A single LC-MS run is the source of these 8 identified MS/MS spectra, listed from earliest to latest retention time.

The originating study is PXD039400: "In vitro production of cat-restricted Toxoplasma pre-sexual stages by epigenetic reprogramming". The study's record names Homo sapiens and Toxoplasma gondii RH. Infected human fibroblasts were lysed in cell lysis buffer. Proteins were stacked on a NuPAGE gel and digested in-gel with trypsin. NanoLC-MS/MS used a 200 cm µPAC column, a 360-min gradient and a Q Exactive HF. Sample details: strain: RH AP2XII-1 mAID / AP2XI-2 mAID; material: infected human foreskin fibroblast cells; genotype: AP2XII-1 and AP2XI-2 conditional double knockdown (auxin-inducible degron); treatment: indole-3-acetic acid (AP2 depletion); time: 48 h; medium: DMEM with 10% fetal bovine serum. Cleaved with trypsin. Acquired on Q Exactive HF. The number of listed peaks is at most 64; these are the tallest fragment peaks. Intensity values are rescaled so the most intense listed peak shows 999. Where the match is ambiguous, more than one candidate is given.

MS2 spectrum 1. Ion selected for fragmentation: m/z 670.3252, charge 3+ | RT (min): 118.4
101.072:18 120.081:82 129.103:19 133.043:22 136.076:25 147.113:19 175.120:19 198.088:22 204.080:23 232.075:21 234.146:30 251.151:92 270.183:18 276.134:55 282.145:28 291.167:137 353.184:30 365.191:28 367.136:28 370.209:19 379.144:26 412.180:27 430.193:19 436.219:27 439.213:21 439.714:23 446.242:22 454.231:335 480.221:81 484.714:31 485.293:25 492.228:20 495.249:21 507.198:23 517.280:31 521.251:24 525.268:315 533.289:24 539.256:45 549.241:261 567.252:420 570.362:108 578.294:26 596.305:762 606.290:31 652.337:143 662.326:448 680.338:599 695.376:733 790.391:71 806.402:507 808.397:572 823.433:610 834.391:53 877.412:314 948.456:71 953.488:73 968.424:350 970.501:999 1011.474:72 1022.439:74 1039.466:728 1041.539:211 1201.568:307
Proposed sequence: LHNDSIQC[Carbamidomethyl]AFQVAAYGSK
Conf.: 0.99
Next best: nothing close
Order taken from the database: L1-H2
Ions assigned:
101.072 18 imm(Q)
120.081 82 imm(F)
129.103 19 y1-H2O
133.043 22 imm(C(cam))
136.076 25 imm(Y)
147.113 19 y1
175.120 19 ?
198.088 22 ?
204.080 23 int. C[Carbamidomethyl]A-CO
232.075 21 int. C[Carbamidomethyl]A
234.146 30 y2
251.151 92 b2
270.183 18 ?
276.134 55 int. FQ
282.145 28 ?
291.167 137 y3
353.184 30 ?
365.191 28 b3
367.136 28 int. HND
370.209 19 int. QVAA
379.144 26 int. C[Carbamidomethyl]AF
412.180 27 ?
430.193 19 int. NDSI
436.219 27 y4-H2O
439.213 21 ?
439.714 23 ?
446.242 22 int. AFQV
454.231 335 y4
480.221 81 b4
484.714 31 b8++
485.293 25 ?
492.228 20 ?
495.249 21 ?
507.198 23 ?
517.280 31 ?
521.251 24 ?
525.268 315 y5
533.289 24 ?
539.256 45 a5
549.241 261 b5-H2O
567.252 420 b5
570.362 108 ?
578.294 26 y6-H2O
596.305 762 y6
606.290 31 ?
652.337 143 ?
662.326 448 b6-H2O
680.338 599 b6
695.376 733 y7
790.391 71 b7-H2O
806.402 507 y8-NH3
808.397 572 b7
823.433 610 y8
834.391 53 ?
877.412 314 ?
948.456 71 ?
953.488 73 ?
968.424 350 b8
970.501 999 y9
1011.474 72 a9
1022.439 74 b9-NH3
1039.466 728 b9
1041.539 211 y10
1201.568 307 y11

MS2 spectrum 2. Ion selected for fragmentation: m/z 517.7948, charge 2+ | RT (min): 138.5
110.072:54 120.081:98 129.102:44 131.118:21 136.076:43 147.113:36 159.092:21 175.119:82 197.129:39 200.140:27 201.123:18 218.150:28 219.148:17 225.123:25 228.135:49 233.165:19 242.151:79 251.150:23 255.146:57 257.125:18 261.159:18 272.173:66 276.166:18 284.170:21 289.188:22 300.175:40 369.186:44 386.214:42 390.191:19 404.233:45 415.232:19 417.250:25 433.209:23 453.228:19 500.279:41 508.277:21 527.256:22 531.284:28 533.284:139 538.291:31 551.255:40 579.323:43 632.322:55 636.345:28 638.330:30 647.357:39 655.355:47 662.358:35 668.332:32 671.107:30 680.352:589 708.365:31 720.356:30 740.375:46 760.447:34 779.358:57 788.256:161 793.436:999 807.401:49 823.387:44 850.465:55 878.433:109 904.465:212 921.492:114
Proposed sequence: LQIFFNPR
Conf.: 0.99
Next best: nothing close
Order taken from the database: none
Ions assigned:
110.072 54 ?
120.081 98 imm(F)
129.102 44 ?
131.118 21 ?
136.076 43 ?
147.113 36 ?
159.092 21 ?
175.119 82 y1
197.129 39 ?
200.140 27 ?
201.123 18 ?
218.150 28 ?
219.148 17 ?
225.123 25 b2-NH3
228.135 49 ?
233.165 19 int. IF-CO
242.151 79 b2
251.150 23 ?
255.146 57 y2-NH3
257.125 18 ?
261.159 18 int. IF
272.173 66 y2
276.166 18 ?
284.170 21 ?
289.188 22 ?
300.175 40 ?
369.186 44 y3-NH3
386.214 42 y3
390.191 19 ?
404.233 45 ?
415.232 19 ?
417.250 25 ?
433.209 23 ?
453.228 19 ?
500.279 41 ?
508.277 21 ?
527.256 22 ?
531.284 28 ?
533.284 139 y4
538.291 31 ?
551.255 40 ?
579.323 43 ?
632.322 55 ?
636.345 28 ?
638.330 30 ?
647.357 39 ?
655.355 47 ?
662.358 35 ?
668.332 32 ?
671.107 30 ?
680.352 589 y5
708.365 31 ?
720.356 30 ?
740.375 46 ?
760.447 34 ?
779.358 57 ?
788.256 161 ?
793.436 999 y6
807.401 49 ?
823.387 44 ?
850.465 55 ?
878.433 109 ?
904.465 212 y7-NH3
921.492 114 y7

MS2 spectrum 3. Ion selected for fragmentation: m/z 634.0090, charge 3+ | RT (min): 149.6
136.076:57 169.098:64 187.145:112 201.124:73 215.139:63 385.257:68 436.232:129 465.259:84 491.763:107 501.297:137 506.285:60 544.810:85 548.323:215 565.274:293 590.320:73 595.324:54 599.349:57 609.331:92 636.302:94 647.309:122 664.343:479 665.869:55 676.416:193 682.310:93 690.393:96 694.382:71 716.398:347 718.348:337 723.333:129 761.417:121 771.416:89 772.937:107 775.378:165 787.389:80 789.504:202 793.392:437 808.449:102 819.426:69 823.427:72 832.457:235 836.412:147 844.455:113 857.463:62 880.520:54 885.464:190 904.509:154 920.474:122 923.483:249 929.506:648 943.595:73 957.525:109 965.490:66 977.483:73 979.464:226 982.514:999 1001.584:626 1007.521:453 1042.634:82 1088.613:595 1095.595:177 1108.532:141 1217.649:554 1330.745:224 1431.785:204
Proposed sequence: TLYQEGLLPNC[Carbamidomethyl]TLHLK
Conf.: 0.90
Next best: nothing close
Order taken from the database: T1-L2, Y3-L7, C11-K16
Ions assigned:
136.076 57 imm(Y)
169.098 64 ?
187.145 112 a2
201.124 73 ?
215.139 63 b2
385.257 68 ?
436.232 129 ?
465.259 84 ?
491.763 107 y8++
501.297 137 ?
506.285 60 ?
544.810 85 ?
548.323 215 ?
565.274 293 ?
590.320 73 ?
595.324 54 ?
599.349 57 ?
609.331 92 ?
636.302 94 ?
647.309 122 ?
664.343 479 ?
665.869 55 ?
676.416 193 ?
682.310 93 ?
690.393 96 ?
694.382 71 ?
716.398 347 ?
718.348 337 ?
723.333 129 ?
761.417 121 ?
771.416 89 y6
772.937 107 ?
775.378 165 ?
787.389 80 b7-H2O
789.504 202 ?
793.392 437 ?
808.449 102 ?
819.426 69 ?
823.427 72 ?
832.457 235 ?
836.412 147 ?
844.455 113 ?
857.463 62 ?
880.520 54 ?
885.464 190 y7
904.509 154 ?
920.474 122 ?
923.483 249 ?
929.506 648 ?
943.595 73 ?
957.525 109 ?
965.490 66 y8-NH3
977.483 73 ?
979.464 226 ?
982.514 999 y8
1001.584 626 ?
1007.521 453 ?
1042.634 82 ?
1088.613 595 ?
1095.595 177 y9
1108.532 141 ?
1217.649 554 ?
1330.745 224 ?
1431.785 204 ?
Probably co-isolated: STPAITLESPDIKYPLR, 3+, precursor 634.35. Ions: 385.26 = y3, 548.32 = y4, 676.42 = y5, 789.50 = y6, 1001.58 = y8, 1088.61 = y9, 1217.65 = y10, 1330.75 = y11, 1431.79 = y12

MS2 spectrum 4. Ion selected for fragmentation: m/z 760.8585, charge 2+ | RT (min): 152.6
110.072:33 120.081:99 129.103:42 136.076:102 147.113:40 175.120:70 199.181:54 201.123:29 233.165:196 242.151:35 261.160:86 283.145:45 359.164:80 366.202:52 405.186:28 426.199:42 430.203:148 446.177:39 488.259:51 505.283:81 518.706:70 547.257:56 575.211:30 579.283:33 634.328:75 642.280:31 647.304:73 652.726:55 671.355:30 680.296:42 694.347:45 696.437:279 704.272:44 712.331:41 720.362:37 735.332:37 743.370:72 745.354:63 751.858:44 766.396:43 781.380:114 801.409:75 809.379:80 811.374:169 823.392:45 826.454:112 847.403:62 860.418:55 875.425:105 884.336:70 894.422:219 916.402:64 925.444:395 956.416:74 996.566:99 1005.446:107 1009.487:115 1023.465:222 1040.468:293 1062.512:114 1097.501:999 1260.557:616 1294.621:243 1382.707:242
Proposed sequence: LFYGDGSFEQMVK
Conf.: 0.99
Next best: nothing close
Order taken from the database: L1-F2, G6-S7, Q10-V12
Ions assigned:
110.072 33 ?
120.081 99 imm(F)
129.103 42 y1-H2O
136.076 102 imm(Y)
147.113 40 y1
175.120 70 ?
199.181 54 ?
201.123 29 ?
233.165 196 a2
242.151 35 ?
261.160 86 b2
283.145 45 ?
359.164 80 ?
366.202 52 ?
405.186 28 ?
426.199 42 y7-NH3++
430.203 148 ?
446.177 39 ?
488.259 51 y4-NH3
505.283 81 y4
518.706 70 ?
547.257 56 ?
575.211 30 ?
579.283 33 ?
634.328 75 y5
642.280 31 ?
647.304 73 ?
652.726 55 ?
671.355 30 ?
680.296 42 ?
694.347 45 ?
696.437 279 ?
704.272 44 ?
712.331 41 ?
720.362 37 ?
735.332 37 ?
743.370 72 ?
745.354 63 ?
751.858 44 precursor-H2O++
766.396 43 ?
781.380 114 y6
801.409 75 ?
809.379 80 ?
811.374 169 ?
823.392 45 ?
826.454 112 ?
847.403 62 ?
860.418 55 ?
875.425 105 ?
884.336 70 ?
894.422 219 ?
916.402 64 ?
925.444 395 y8
956.416 74 ?
996.566 99 ?
1005.446 107 ?
1009.487 115 ?
1023.465 222 y9-NH3
1040.468 293 y9
1062.512 114 ?
1097.501 999 y10
1260.557 616 y11
1294.621 243 ?
1382.707 242 ?

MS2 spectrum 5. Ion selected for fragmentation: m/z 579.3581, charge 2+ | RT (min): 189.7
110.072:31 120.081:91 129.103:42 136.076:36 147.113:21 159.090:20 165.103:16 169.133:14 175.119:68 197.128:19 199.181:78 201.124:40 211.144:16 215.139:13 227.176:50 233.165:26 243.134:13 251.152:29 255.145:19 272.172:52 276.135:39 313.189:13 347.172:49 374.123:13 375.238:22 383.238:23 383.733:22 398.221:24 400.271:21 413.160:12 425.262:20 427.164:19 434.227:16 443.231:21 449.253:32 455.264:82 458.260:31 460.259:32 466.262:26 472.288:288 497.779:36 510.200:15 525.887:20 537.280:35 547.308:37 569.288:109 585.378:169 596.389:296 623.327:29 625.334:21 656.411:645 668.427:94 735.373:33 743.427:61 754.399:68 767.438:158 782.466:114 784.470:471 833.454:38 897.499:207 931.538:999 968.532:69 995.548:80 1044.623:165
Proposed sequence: ILFQALPSLR
Conf.: 0.99
Next best: nothing close
Order taken from the database: S8-L9
Ions assigned:
110.072 31 ?
120.081 91 imm(F)
129.103 42 ?
136.076 36 ?
147.113 21 ?
159.090 20 ?
165.103 16 ?
169.133 14 ?
175.119 68 y1
197.128 19 ?
199.181 78 a2
201.124 40 int. SL
211.144 16 int. LP
215.139 13 ?
227.176 50 b2
233.165 26 ?
243.134 13 ?
251.152 29 ?
255.145 19 ?
272.172 52 ?
276.135 39 int. FQ
313.189 13 int. QAL
347.172 49 int. FQA
374.123 13 ?
375.238 22 y3
383.238 23 ?
383.733 22 y7-H2O++
398.221 24 ?
400.271 21 ?
413.160 12 ?
425.262 20 ?
427.164 19 ?
434.227 16 ?
443.231 21 ?
449.253 32 ?
455.264 82 y4-NH3
458.260 31 ?
460.259 32 int. LFQA
466.262 26 ?
472.288 288 y4
497.779 36 ?
510.200 15 ?
525.887 20 ?
537.280 35 ?
547.308 37 ?
569.288 109 ?
585.378 169 y5
596.389 296 ?
623.327 29 ?
625.334 21 ?
656.411 645 y6
668.427 94 ?
735.373 33 ?
743.427 61 ?
754.399 68 ?
767.438 158 y7-NH3
782.466 114 ?
784.470 471 y7
833.454 38 ?
897.499 207 ?
931.538 999 y8
968.532 69 ?
995.548 80 ?
1044.623 165 y9

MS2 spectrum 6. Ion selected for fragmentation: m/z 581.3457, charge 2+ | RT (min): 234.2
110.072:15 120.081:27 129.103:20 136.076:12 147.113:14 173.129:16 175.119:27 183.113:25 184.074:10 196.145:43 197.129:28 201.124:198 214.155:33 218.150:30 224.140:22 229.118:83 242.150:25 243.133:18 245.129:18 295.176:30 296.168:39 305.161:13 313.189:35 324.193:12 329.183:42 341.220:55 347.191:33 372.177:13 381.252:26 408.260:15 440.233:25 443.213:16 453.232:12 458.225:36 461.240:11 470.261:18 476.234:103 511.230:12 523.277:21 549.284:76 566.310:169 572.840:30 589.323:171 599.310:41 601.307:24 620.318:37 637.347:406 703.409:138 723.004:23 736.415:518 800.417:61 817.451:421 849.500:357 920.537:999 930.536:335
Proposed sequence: QLALVAPFFR
Conf.: 0.99
Next best: nothing close
Order taken from the database: Q1-L2, P7-F9
Ions assigned:
110.072 15 ?
120.081 27 imm(F)
129.103 20 ?
136.076 12 ?
147.113 14 ?
173.129 16 ?
175.119 27 y1
183.113 25 ?
184.074 10 ?
196.145 43 ?
197.129 28 ?
201.124 198 ?
214.155 33 a2
218.150 30 ?
224.140 22 b2-H2O
229.118 83 ?
242.150 25 b2
243.133 18 ?
245.129 18 int. PF
295.176 30 b3-H2O
296.168 39 ?
305.161 13 y2-NH3
313.189 35 b3
324.193 12 ?
329.183 42 ?
341.220 55 ?
347.191 33 ?
372.177 13 ?
381.252 26 int. LVAP
408.260 15 b4-H2O
440.233 25 ?
443.213 16 ?
453.232 12 ?
458.225 36 ?
461.240 11 ?
470.261 18 ?
476.234 103 ?
511.230 12 ?
523.277 21 ?
549.284 76 y4-NH3
566.310 169 y4
572.840 30 ?
589.323 171 ?
599.310 41 ?
601.307 24 ?
620.318 37 y5-NH3
637.347 406 y5
703.409 138 ?
723.004 23 ?
736.415 518 y6
800.417 61 ?
817.451 421 ?
849.500 357 y7
920.537 999 y8
930.536 335 ?

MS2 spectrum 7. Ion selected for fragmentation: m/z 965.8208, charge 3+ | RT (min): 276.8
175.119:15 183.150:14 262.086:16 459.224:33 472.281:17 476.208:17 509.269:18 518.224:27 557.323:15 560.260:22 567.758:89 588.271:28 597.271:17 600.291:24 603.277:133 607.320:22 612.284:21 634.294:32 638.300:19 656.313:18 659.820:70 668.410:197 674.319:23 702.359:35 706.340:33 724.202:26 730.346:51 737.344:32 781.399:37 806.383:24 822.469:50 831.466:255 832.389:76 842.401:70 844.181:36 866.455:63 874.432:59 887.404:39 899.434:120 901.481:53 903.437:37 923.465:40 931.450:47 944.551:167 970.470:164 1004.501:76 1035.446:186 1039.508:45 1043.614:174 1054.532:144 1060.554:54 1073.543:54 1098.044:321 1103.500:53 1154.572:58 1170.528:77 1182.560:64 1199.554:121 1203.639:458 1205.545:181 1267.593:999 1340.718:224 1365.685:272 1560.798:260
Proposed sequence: TPIM[Oxidation]ELSTFEGLGYHC[Carbamidomethyl]VIYPVSPLR
Conf.: 0.99
Next best: nothing close
Order taken from the database: T1-M4, T8-L12, G13-Y14, P20-V21, S22-L24
Ions assigned:
175.119 15 y1
183.150 14 ?
262.086 16 ?
459.224 33 b4
472.281 17 y4
476.208 17 ?
509.269 18 ?
518.224 27 ?
557.323 15 ?
560.260 22 ?
567.758 89 ?
588.271 28 b5
597.271 17 ?
600.291 24 ?
603.277 133 ?
607.320 22 ?
612.284 21 ?
634.294 32 ?
638.300 19 ?
656.313 18 ?
659.820 70 ?
668.410 197 y6
674.319 23 ?
702.359 35 ?
706.340 33 ?
724.202 26 ?
730.346 51 ?
737.344 32 ?
781.399 37 ?
806.383 24 ?
822.469 50 ?
831.466 255 y7
832.389 76 ?
842.401 70 ?
844.181 36 ?
866.455 63 ?
874.432 59 ?
887.404 39 ?
899.434 120 ?
901.481 53 ?
903.437 37 ?
923.465 40 ?
931.450 47 ?
944.551 167 y8
970.470 164 ?
1004.501 76 ?
1035.446 186 ?
1039.508 45 ?
1043.614 174 y9
1054.532 144 y18++
1060.554 54 ?
1073.543 54 ?
1098.044 321 y19++
1103.500 53 ?
1154.572 58 y20++
1170.528 77 ?
1182.560 64 ?
1199.554 121 ?
1203.639 458 y10
1205.545 181 ?
1267.593 999 ?
1340.718 224 y11
1365.685 272 ?
1560.798 260 y13
Probably co-isolated: NM[Oxidation]ITGTSQADVALLVVPAEAGGFEGAFSK, 3+, precursor 966.16. Ions: 262.09 = b2, 509.27 = y5, 842.40 = y8, 1170.53 = y12, 1205.55 = b12, 1267.59 = y13

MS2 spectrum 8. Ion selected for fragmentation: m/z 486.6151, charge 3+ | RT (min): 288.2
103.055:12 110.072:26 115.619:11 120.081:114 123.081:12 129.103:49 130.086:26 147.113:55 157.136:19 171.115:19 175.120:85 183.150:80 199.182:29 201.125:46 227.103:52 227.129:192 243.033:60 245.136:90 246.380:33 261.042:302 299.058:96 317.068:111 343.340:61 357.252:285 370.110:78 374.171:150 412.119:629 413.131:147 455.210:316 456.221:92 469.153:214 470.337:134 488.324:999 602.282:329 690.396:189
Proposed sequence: FPELDLSSVLPIK
Conf.: 0.90
Next best: nothing close
Order taken from the database: F1-E3, L4-D5, L6-V9, P11-I12
Ions assigned:
103.055 12 ?
110.072 26 ?
115.619 11 ?
120.081 114 imm(F)
123.081 12 ?
129.103 49 y1-H2O
130.086 26 y1-NH3
147.113 55 y1
157.136 19 ?
171.115 19 ?
175.120 85 ?
183.150 80 ?
199.182 29 ?
201.125 46 ?
227.103 52 ?
227.129 192 ?
243.033 60 ?
245.136 90 ?
246.380 33 ?
261.042 302 ?
299.058 96 ?
317.068 111 ?
343.340 61 ?
357.252 285 y3
370.110 78 ?
374.171 150 b3
412.119 629 ?
413.131 147 ?
455.210 316 ?
456.221 92 ?
469.153 214 ?
470.337 134 y4
488.324 999 ?
602.282 329 b5
690.396 189 ?